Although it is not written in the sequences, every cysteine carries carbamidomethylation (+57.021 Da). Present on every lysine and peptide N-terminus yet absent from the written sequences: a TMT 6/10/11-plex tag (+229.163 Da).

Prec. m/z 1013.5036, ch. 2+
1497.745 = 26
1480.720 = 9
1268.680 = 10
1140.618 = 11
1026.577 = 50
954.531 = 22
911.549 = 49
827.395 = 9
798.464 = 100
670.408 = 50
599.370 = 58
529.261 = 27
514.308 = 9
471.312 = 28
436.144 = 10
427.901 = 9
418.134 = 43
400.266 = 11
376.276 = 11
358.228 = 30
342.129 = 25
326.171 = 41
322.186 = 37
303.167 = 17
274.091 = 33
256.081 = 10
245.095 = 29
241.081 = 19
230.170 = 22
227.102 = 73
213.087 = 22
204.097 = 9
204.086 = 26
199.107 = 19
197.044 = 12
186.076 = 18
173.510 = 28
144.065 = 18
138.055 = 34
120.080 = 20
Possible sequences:
1. QLQAQIDNQNDPEVGQ, 99%
Modifications: only the fixed ones; Calculated monoisotopic mass: 2024.9966 Da; Mass error: -2.0 ppm; Explained intensity: 62%; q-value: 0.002; Protein match: G-protein coupled receptor-associated sorting protein 2 (GPRASP2, Q96D09); Protein's organism: Homo sapiens; Cleavage: one end was not made by the enzyme
Fragment assignments:
204.097,y2
303.167,y3
529.261,y5
358.228,b1
471.312,b2
599.370,b3
670.408,b4
798.464,b5
911.549,b6
1026.577,b7
1140.618,b8
1268.680,b9
1497.745,b11
1480.720,b11-NH3
199.107,internal PE-CO
213.087,internal DP
227.102,internal PE
326.171,internal PEV
342.129,internal DPE
230.170,cleaved tag

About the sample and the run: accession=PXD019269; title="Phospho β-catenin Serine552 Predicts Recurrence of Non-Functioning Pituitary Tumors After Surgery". The sample was prepared from Homo sapiens. Sample conditions: material: pituitary tumour tissue; clinical group: non-functioning pituitary tumour; extract: TiO2 phosphopeptide enrichment; tmt channels: non-invasive/non-recurrent (126), invasive (127, 129), recurrent (130); fraction: bRPLC fraction 10. The proteins underwent trypsin digestion. The instrument in this experiment was LTQ Orbitrap; ions were fragmented by HCD.